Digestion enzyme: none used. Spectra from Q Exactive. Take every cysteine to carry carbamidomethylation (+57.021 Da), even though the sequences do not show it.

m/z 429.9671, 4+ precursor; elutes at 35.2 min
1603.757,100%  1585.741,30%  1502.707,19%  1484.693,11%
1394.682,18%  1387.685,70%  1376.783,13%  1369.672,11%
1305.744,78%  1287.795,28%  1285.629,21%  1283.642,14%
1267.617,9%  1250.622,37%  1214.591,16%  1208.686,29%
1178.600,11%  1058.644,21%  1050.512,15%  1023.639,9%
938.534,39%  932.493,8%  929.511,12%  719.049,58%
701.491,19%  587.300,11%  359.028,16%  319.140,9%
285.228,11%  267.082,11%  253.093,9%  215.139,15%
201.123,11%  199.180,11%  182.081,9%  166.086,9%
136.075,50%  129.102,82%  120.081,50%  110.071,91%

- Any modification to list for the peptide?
  Nope.

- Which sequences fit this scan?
  ITDHSITARGFQAHY [very strong, 99%]

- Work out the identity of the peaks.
  - y14, 1603.757
- imm. H, 110.071
- y12, 1387.685
- imm. F, 120.081
- imm. Y, 136.075
- y11, 1250.622
- y14-H2O, 1585.741
- y13, 1502.707
- b2, 215.139
- y9, 1050.512
- y12-H2O, 1369.672
- internal SI, 201.123
- y13-H2O, 1484.693
- internal DH, 253.093
- y2, 319.140
- y1, 182.081

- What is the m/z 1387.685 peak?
  m/z 1387.685 is assigned as y12, that is, the last 12 residues (HSITARGFQAHY), charge 1+.